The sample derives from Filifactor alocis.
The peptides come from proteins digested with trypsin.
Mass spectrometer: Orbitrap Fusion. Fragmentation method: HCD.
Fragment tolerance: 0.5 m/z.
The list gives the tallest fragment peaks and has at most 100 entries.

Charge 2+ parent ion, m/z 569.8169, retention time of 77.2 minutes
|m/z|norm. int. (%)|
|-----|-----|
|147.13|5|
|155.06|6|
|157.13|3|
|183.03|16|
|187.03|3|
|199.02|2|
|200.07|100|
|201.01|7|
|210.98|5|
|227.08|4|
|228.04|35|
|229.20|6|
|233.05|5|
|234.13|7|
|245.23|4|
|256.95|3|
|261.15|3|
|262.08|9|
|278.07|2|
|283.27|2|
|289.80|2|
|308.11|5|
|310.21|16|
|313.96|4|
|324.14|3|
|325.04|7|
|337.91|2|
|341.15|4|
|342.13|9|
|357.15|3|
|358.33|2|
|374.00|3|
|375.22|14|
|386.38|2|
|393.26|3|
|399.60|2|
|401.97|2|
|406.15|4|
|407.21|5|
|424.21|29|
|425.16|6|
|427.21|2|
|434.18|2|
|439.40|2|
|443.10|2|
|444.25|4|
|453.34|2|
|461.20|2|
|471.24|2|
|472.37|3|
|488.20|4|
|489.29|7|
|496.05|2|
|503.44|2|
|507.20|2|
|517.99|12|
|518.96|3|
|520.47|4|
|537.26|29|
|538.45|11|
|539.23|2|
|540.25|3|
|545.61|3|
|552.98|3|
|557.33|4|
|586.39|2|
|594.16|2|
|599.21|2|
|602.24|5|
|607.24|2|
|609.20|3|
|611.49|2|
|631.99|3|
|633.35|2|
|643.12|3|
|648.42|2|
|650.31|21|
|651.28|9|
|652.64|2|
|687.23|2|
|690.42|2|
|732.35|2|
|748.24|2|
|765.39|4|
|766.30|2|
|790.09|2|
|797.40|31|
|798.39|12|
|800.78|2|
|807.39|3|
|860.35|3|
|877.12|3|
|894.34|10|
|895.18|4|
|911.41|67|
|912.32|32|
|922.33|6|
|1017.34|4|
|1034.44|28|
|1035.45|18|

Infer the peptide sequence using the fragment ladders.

For the precursor at m/z 569.8169 in charge state 2+, the neutral mass is 1137.619 Da.

y series read C-terminus first; origin at water plus a proton (19.018):
y1 147.13: +128.11 = K/Q
y2 310.21: +163.08 = Y
y3 424.21: +114.00 = N
y4 537.26: +113.05 = L/I
y5 650.31: +113.05 = L/I
y6 797.40: +147.09 = F
y7 911.41: +114.01 = N
Last y ion to MH+: 227.22 = possibly A + R, or K/Q + V, or L/I + N

We read the b series from the N-terminus, starting from a proton (1.007):
b2 228.04: +227.03 = possibly A + R, or K/Q + V, or L/I + N
b3 342.13: +114.09 = N
b4 489.29: +147.16 = F
b5 602.24: +112.95 = L/I

From these steps alone: <227.03>NFLLNY(K/Q). Mass does not tell L from I, so L stands for either.

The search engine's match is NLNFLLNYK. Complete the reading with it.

- NL: calculated 227.127, observed 227.03
The whole peptide comes to 1137.618 Da, against 1137.619 measured.

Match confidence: 99%
Interpreted peaks:
* 147.13 = y1
* 200.07 = a2
* 210.98 = b2-NH3
* 228.04 = b2
* 310.21 = y2
* 324.14 = b3-H2O
* 325.04 = b3-NH3
* 342.13 = b3
* 406.15 = y3-H2O
* 424.21 = y3
* 425.16 = y3 isotope
* 471.24 = b4-H2O
* 489.29 = b4
* 537.26 = y4
* 538.45 = y4 isotope
* 602.24 = b5
* 633.35 = y5-NH3
* 650.31 = y5
* 651.28 = y5 isotope
* 797.40 = y6
* 798.39 = y6 isotope
* 894.34 = y7-NH3
* 895.18 = y7-NH3 isotope
* 911.41 = y7
* 912.32 = y7 isotope